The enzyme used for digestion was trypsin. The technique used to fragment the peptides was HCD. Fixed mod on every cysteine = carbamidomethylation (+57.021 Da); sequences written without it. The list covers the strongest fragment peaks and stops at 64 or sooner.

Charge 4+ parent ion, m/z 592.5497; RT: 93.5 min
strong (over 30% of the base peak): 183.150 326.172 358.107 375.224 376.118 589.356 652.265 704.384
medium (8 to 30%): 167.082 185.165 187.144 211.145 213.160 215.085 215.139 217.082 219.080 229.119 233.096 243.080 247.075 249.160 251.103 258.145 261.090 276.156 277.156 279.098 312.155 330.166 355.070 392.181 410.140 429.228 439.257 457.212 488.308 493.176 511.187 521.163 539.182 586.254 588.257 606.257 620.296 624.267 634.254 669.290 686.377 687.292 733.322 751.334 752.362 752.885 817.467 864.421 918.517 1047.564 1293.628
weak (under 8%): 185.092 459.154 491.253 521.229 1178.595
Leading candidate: EMDYIVLPIDMETIDTLVEK
Confidence: 99%
Formula: C105H171N21O36S2 | Precursor mass error: +2.5 ppm | Cleavages seen: 16 of 19 | Precursor neutral mass: 2366.170 Da | Stretches of unproven order: E1-M2, P8-I9, E19-K20
Interpreted peaks:
m/z 183.150: internal LP-CO
m/z 185.165: internal IV-CO
m/z 187.144: internal TI-CO
m/z 211.145: internal LP
m/z 213.160: internal IV
m/z 215.139: internal TI
m/z 217.082: internal DT
m/z 219.080: internal MD-CO
m/z 229.119: internal ID
m/z 233.096: a2
m/z 243.080: b2-H2O
m/z 247.075: internal MD
m/z 249.160: internal YI-CO
m/z 251.103: internal DY-CO
m/z 258.145: y2-H2O
m/z 261.090: b2
m/z 276.156: y2
m/z 277.156: internal YI
m/z 279.098: internal DY
m/z 312.155: internal TID-H2O
m/z 326.172: internal PID
m/z 330.166: internal TID
m/z 358.107: b3-H2O
m/z 375.224: y3
m/z 376.118: b3
m/z 392.181: internal DYI
m/z 410.140: internal MDY
m/z 439.257: internal LPID
m/z 457.212: internal PIDM
m/z 488.308: y4
m/z 491.253: internal DYIV
m/z 511.187: a4
m/z 539.182: b4
m/z 586.254: internal PIDME
m/z 589.356: y5
m/z 624.267: a5
m/z 634.254: b5-H2O
m/z 652.265: b5
m/z 686.377: y6-H2O
m/z 704.384: y6
m/z 733.322: b6-H2O
m/z 751.334: b6
m/z 817.467: y7
m/z 864.421: b7
m/z 918.517: y8
m/z 1047.564: y9
m/z 1178.595: y10
m/z 1293.628: y11